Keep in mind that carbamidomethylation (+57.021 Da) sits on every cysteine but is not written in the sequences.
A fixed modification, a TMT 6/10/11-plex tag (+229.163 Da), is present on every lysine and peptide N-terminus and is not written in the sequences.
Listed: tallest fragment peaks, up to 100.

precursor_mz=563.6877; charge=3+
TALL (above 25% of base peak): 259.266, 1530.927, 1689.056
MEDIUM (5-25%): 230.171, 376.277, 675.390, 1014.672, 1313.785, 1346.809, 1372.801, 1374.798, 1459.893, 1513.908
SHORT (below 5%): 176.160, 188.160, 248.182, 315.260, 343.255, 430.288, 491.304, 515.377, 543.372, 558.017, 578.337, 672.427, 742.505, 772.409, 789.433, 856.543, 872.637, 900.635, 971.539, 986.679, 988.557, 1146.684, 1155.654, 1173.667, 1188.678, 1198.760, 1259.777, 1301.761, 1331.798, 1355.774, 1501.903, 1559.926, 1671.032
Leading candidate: ISIKNPSDK
Assignment confidence: firm
Alternatives: none
PTMs: only the fixed ones | Molecular formula: C67[13C]12H136N15[15N]3O21 | Calculated monoisotopic mass: 1688.0441 Da | Precursor mass error: -1.7 ppm | Backbone bonds with an ion: 8 of 8 | Organism: Bacillus subtilis | Measured neutral mass: 1688.041 Da | Order taken from the database: none
Peak annotations: whole tag = 230.171, a1 = 315.260, b1 = 343.255, y1 = 376.277, b2 = 430.288, y2 = 491.304, a3 = 515.377, b3 = 543.372, prec-17^3 = 558.017, y3 = 578.337, SIKN internal = 672.427, y4 = 675.390, y5-17 = 772.409, y5 = 789.433, a4 = 872.637, b4 = 900.635, a5 = 986.679, b5 = 1014.672, y6 = 1146.684, b7 = 1198.760, y7 = 1259.777, b8 = 1313.785, y8 = 1346.809, prec = 1689.056

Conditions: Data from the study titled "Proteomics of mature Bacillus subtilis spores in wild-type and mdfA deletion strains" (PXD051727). Source species: Bacillus subtilis PY79. Recorded for this sample: strain: PY79; material: mature spores; extract: high pH reversed-phase peptide fraction; fraction: 7. Enzyme: trypsin. Measured on Orbitrap Fusion.